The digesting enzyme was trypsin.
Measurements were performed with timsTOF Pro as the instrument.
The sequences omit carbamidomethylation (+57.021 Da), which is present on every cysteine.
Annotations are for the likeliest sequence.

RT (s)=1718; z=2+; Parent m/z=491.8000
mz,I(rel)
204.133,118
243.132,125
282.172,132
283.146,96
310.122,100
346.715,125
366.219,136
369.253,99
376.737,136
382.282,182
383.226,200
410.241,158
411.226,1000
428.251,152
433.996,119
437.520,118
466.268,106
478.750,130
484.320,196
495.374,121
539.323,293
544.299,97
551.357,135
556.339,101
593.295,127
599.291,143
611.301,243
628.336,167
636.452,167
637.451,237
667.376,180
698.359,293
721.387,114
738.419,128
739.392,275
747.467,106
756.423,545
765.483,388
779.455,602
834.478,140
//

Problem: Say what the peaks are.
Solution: 411.23 internal PALE; 756.42 y7; 765.48 b7; 739.39 y7-NH3; 611.30 y6-NH3; 628.34 y6; 636.45 b6; 738.42 y7-H2O; 747.47 b7-H2O

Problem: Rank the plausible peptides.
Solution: LLKPALEQA
Confidence: confident